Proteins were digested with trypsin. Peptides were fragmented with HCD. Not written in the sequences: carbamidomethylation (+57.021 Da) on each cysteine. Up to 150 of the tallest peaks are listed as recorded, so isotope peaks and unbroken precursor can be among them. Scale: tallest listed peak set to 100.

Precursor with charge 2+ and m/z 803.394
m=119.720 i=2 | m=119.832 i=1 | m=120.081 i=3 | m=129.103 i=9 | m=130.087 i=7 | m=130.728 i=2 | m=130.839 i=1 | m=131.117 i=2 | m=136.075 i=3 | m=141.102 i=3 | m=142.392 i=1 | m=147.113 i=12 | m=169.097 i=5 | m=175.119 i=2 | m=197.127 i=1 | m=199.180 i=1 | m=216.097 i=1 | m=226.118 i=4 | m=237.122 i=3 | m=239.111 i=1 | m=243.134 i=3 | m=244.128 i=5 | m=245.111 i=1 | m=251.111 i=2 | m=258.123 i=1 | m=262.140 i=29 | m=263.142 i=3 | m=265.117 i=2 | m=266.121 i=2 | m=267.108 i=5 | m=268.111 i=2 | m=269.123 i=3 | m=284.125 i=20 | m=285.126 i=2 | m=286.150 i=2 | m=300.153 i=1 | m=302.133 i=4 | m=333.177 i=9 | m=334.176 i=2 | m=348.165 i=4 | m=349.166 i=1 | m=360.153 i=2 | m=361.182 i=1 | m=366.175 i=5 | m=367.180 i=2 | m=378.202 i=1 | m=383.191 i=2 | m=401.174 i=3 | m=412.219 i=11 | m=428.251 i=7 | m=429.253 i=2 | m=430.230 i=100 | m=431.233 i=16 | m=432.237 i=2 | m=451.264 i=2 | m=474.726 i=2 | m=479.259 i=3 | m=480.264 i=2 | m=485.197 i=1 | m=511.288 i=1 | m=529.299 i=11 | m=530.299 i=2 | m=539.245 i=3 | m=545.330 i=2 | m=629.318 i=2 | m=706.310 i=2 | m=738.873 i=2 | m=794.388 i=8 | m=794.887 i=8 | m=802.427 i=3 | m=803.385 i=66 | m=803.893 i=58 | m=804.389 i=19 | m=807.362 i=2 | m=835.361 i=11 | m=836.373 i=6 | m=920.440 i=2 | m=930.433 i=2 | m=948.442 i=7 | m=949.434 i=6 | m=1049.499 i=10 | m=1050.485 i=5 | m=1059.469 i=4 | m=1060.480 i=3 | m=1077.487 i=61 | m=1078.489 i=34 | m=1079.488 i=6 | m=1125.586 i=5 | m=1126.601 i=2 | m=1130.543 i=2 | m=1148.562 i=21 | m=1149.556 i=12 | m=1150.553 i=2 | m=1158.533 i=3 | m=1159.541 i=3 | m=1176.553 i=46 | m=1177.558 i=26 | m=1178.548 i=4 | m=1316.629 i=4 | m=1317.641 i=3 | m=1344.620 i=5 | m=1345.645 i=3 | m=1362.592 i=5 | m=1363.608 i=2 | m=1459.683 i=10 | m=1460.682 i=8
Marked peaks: 147.11 is y1 +K, 262.14 is y2 +D, 333.18 is y3 +A, 430.23 is y4 +P, 529.30 is y5 +V, 738.87 is y13++, 286.15 is b2 +ER, 401.17 is b3 +D, 706.31 is b6 +TFG, 835.36 is b7 +E, 948.44 is b8 +L, 474.73 is b8++, 1077.49 is b9 +E, 539.25 is b9++, 1176.55 is b10 +V, 1459.68 is b13 +PAD, 129.10 is y1-H2O, 130.09 is y1-NH3, 244.13 is y2-H2O, 245.11 is y2-NH3, 412.22 is y4-H2O, 511.29 is y5-H2O, 269.12 is b2-NH3, 485.20 is b4-NH3, 930.43 is b8-H2O, 1059.47 is b9-H2O, 1158.53 is b10-H2O, 807.36 is a7, 1148.56 is a10, 794.39 is precursor-H2O++, 141.10 is int(PA-CO), 169.10 is int(PA), 197.13 is int(VP), 243.13 is int(EL), 284.13 is int(PAD), 300.15 is int(GEL), 383.19 is int(VPAD), 120.08 is immonium F, 263.14 is y2 isotope, 285.13 is int(PAD) isotope, 431.23 is y4 isotope, 432.24 is y4 2nd isotope, 530.30 is y5 isotope, 794.89 is precursor-H2O++ isotope, 1060.48 is b9-H2O isotope, 1078.49 is b9 isotope, 1079.49 is b9 2nd isotope, 1149.56 is a10 isotope, 1150.55 is a10 2nd isotope, 1159.54 is b10-H2O isotope, 1177.56 is b10 isotope, 1460.68 is b13 isotope
Best candidate: ERDTFGELEVPADK
Assignment confidence: 99%
Formula: C69H108N18O26 | Calculated mass: 1604.7682 Da | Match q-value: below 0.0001 | Stretches of unproven order: T4-G6